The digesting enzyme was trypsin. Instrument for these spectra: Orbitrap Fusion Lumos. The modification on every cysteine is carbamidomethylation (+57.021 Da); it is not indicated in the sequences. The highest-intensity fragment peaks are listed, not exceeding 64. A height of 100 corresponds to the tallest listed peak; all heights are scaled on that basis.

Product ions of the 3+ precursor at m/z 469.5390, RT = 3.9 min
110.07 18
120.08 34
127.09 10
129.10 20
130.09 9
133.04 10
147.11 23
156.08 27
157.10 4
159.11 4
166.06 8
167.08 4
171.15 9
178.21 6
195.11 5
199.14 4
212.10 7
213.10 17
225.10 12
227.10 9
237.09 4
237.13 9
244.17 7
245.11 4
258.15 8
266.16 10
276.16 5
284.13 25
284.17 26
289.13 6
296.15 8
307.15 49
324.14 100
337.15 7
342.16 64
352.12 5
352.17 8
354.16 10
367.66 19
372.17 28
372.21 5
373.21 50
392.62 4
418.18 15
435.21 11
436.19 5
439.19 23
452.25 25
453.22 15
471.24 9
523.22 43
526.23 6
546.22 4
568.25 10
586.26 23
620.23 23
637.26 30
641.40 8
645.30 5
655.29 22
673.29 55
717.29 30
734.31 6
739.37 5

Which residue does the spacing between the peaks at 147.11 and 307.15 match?
A difference of 160.04 is observed; it matches cysteine (C) with carbamidomethylation, residue mass 160.03.

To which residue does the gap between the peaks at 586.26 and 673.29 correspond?
The gap equals 87.03 and corresponds to serine (S), which has a residue mass of 87.03.

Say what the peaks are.
110.07 -> imm H, 120.08 -> imm F, 129.10 -> y1-H2O, 130.09 -> y1-NH3, 133.04 -> imm C(cam), 147.11 -> y1, 212.10 -> internal PN, 225.10 -> internal SH, 237.13 -> internal HV, 289.13 -> y2-H2O, 307.15 -> y2, 337.15 -> b6²⁺, 354.16 -> b3-H2O, 367.66 -> y6²⁺, 372.17 -> b3, 418.18 -> y3-H2O, 436.19 -> y3, 439.19 -> internal SHVD, 453.22 -> b4-H2O, 471.24 -> b4, 523.22 -> y4, 568.25 -> b5-H2O, 586.26 -> b5, 620.23 -> y5-NH3, 637.26 -> y5, 645.30 -> a6, 655.29 -> b6-H2O, 673.29 -> b6, 717.29 -> y6-NH3, 734.31 -> y6

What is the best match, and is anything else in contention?
1. FSHVDSPNSECK, firm, 99%

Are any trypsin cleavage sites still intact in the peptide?
Missed cleavages: none.